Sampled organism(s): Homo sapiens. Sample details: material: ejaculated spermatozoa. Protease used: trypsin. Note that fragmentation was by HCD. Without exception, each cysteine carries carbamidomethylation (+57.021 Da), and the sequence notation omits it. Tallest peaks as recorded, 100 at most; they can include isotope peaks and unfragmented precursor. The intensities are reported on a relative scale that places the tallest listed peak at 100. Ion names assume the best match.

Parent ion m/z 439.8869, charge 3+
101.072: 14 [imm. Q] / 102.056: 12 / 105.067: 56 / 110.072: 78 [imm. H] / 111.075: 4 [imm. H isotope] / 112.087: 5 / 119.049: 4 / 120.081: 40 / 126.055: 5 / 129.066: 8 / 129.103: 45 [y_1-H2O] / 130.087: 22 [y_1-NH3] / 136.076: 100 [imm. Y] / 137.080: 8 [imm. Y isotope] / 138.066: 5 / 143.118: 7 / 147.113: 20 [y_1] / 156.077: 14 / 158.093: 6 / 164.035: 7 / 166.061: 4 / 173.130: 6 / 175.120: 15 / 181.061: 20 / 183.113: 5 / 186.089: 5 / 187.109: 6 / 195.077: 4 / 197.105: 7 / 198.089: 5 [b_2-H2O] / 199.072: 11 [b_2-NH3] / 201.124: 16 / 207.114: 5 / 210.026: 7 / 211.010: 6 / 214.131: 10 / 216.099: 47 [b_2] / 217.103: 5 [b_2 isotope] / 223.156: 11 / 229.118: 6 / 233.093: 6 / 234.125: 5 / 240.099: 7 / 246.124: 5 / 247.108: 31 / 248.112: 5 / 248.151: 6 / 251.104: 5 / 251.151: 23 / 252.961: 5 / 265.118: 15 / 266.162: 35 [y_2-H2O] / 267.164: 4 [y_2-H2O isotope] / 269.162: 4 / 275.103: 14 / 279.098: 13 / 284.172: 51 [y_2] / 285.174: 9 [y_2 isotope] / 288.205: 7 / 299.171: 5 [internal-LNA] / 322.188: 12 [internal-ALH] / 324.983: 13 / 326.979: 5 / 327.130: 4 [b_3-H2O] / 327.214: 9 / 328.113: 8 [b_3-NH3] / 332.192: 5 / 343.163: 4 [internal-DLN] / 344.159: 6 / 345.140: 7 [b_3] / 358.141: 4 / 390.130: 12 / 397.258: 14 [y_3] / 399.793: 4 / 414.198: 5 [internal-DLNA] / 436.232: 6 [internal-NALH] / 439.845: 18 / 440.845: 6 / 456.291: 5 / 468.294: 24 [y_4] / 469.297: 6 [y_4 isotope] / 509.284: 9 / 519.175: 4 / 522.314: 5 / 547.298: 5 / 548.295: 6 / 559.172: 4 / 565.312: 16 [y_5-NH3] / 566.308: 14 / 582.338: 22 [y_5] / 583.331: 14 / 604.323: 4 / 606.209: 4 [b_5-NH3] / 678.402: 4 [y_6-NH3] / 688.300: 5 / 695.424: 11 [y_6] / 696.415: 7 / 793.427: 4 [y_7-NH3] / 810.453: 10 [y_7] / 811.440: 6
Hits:
  SQQ(+0.98)YDLNALHK - fairly confident
Calculated mass: 1316.6361 Da
Precursor error: +2.1 ppm
Share of listed intensity explained: 50%
Stretches of unproven order: S1-Q2